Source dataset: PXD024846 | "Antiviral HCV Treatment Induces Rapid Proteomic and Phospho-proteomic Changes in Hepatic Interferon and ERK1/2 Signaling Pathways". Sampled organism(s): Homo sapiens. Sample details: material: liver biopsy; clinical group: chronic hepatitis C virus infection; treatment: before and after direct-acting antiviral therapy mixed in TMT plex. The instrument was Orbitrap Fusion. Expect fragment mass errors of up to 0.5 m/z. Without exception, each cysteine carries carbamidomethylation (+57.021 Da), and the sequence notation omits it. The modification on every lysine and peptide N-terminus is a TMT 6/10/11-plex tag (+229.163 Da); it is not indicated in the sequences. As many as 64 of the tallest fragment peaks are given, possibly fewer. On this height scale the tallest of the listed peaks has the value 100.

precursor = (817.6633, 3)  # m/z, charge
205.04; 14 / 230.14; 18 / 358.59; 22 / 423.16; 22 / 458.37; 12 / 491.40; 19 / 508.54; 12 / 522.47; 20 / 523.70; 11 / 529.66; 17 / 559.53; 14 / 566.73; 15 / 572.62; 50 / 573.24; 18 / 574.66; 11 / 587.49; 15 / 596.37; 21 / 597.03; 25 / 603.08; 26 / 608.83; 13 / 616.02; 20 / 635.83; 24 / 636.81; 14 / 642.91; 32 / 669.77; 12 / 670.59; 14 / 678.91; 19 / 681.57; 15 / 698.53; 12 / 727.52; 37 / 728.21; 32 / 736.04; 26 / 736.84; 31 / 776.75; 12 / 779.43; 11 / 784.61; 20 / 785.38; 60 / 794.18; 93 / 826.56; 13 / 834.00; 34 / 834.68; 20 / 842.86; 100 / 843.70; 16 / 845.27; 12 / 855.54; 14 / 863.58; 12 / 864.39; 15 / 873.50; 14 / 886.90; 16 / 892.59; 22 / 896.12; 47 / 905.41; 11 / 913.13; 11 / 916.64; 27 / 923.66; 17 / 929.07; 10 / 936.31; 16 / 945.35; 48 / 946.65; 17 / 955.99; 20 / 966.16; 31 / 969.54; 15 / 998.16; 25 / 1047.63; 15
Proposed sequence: unidentified
Neutral mass: 2449.968 Da